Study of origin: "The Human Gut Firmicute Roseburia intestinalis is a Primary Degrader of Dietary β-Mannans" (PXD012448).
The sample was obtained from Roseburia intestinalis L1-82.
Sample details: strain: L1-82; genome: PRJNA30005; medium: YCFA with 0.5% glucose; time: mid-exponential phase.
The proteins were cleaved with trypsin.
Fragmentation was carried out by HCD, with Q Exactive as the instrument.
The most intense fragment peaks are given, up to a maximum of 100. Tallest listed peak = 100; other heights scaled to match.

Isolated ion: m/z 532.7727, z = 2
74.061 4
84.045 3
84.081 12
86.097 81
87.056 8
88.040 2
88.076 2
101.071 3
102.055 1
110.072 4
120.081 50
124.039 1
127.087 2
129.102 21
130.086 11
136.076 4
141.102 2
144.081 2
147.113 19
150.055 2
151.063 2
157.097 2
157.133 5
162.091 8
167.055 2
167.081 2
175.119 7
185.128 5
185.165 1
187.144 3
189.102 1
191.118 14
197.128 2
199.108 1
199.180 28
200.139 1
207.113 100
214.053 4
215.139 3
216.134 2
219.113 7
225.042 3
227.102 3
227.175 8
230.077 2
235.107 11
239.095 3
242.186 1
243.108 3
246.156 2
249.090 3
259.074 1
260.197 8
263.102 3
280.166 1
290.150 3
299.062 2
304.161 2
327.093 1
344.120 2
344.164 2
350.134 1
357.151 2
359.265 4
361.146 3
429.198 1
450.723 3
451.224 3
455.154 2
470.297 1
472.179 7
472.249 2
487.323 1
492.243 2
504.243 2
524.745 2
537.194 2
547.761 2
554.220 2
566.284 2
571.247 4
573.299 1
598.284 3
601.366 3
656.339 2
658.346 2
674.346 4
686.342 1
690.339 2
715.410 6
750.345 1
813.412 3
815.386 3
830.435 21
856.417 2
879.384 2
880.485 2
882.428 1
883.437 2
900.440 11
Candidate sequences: {"SFDNNQVLK": "almost certain, 99%"}
Modified residues: none
Calculated mass: 1063.5298 Da
Mass error: +1.0 ppm
Bonds covered: 7 of 8
Measured neutral mass: 1063.531 Da
Fragment annotation:
* 207.113 = a2
* 86.097 = imm(L/I)
* 120.081 = imm(F)
* 830.435 = y7
* 129.102 = y1-H2O
* 147.113 = y1
* 84.081 = imm(K-NH3)
* 235.107 = b2
* 130.086 = y1-NH3
* 260.197 = y2
* 87.056 = imm(N)
* 472.179 = DNNQ internal
* 715.410 = y6
* 359.265 = y3
* 84.045 = imm(Q-NH3)
* 263.102 = FD internal
* 813.412 = y7-NH3
* 243.108 = NQ internal
* 101.071 = imm(Q)
* 601.366 = y5
* 88.040 = imm(D)
* 230.077 = DN internal
* 357.151 = NNQ internal
* 344.120 = DNN internal
* 487.323 = y4
* 242.186 = y2-H2O
* 350.134 = b3
* 470.297 = y4-NH3